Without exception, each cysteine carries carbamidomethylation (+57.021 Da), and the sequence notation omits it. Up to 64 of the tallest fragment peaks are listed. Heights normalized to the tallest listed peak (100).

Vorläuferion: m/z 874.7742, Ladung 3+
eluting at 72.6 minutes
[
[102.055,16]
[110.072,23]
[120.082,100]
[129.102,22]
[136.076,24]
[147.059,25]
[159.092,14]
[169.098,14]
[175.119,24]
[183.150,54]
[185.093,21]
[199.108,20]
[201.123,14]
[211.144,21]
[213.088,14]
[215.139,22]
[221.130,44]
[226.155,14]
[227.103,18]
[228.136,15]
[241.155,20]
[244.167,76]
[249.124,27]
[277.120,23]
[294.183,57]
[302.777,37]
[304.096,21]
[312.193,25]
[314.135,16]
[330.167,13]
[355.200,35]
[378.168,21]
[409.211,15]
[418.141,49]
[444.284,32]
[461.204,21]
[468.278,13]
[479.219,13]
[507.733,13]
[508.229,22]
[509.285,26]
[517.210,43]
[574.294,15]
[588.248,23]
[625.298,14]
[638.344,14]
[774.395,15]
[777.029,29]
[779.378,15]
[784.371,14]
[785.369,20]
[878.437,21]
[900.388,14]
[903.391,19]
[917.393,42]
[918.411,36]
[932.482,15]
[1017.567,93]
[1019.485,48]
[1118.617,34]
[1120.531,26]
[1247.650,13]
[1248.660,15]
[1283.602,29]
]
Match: CE[Methyl]NVATLDPITFETPESFISLPK - 40%
Neutral mass: 2621.301 Da
Fragment annotation: 102.055 = immonium E, 120.082 = immonium F, 129.102 = y1-H2O, 226.155 = y2-H2O, 244.167 = y2, 294.183 = int(PIT-H2O), 304.096 = b2, 312.193 = int(PIT), 314.135 = int(PES), 330.167 = int(TLD), 378.168 = int(TFE), 418.141 = b3, 444.284 = y4, 461.204 = int(PESF), 479.219 = int(TFET), 509.285 = y9 2+, 517.210 = b4, 574.294 = int(PESFI), 588.248 = b5, 784.371 = b7-H2O, 900.388 = b8-NH3, 1017.567 = y9, 1118.617 = y10, 1247.650 = y11, 1248.660 = y11 isotope

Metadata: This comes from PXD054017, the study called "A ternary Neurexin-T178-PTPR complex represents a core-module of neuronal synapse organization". The study's record names Mus musculus and Rattus norvegicus. Protease for the digest: trypsin. The fragmentation method was HCD.